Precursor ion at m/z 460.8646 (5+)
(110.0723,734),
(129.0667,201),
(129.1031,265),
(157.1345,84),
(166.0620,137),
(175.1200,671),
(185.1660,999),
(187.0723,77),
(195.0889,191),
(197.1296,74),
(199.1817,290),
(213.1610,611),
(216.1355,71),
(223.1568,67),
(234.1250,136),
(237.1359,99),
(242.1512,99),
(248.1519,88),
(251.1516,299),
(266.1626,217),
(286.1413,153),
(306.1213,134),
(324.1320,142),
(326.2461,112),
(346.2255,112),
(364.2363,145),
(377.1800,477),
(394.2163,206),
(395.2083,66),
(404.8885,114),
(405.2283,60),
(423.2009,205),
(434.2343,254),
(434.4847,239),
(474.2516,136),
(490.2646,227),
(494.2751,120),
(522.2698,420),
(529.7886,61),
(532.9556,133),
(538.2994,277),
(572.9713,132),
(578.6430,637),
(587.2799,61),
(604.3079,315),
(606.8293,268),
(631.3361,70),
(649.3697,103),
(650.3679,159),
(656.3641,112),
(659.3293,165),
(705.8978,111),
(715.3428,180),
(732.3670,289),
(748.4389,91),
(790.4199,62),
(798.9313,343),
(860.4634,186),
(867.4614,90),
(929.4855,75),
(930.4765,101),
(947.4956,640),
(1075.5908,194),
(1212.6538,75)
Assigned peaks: 175.1200 = y(1); 377.1800 = y(3); 490.2646 = y(4); 604.3079 = y(5); 732.3670 = y(6); 860.4634 = y(7); 947.4956 = y(8); 474.2516 = y(8) 2+; 1075.5908 = y(9); 538.2994 = y(9) 2+; 1212.6538 = y(10); 606.8293 = y(10) 2+; 404.8885 = y(10) 3+; 656.3641 = y(11) 2+; 705.8978 = y(12) 2+; 798.9313 = y(14) 2+; 532.9556 = y(14) 3+; 867.4614 = y(15) 2+; 578.6430 = y(15) 3+; 129.0667 = b(2); 242.1512 = b(3); 587.2799 = y(5)-NH3; 715.3428 = y(6)-NH3; 929.4855 = y(8)-H2O; 930.4765 = y(8)-NH3; 529.7886 = y(9)-NH3 2+; 790.4199 = y(14)-NH3 2+; 185.1660 = internal LV-CO; 187.0723 = internal GE; 195.0889 = internal HG; 213.1610 = internal LV; 216.1355 = internal KS; 223.1568 = internal IH-CO; 237.1359 = internal VH; 251.1516 = internal IH; 266.1626 = internal HK; 286.1413 = internal GEV; 306.1213 = internal HGE-H2O; 324.1320 = internal HGE; 326.2461 = internal LVL; 364.2363 = internal LIH; 423.2009 = internal HGEV; 110.0723 = Imm-H
ID: GALVLIHGEVVHKSKQNLSDR, near certain
Molecular formula: C100H170N32O30 | Theoretical neutral mass: 2299.2761 Da | Matched intensity: 76% | Bond coverage: 15 of 20 | Source protein: Phytanoyl-CoA dioxygenase domain-containing protein 1 (PHYHD1, Q5SRE7) | Position in protein: 235-255 | Protein's organism: Homo sapiens | Order not shown by the fragments: G1-A2, V4-I6, G8-E9, S19-D20

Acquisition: Origin (species): Homo sapiens. Digestion was done with trypsin. Precursor fragmentation: HCD.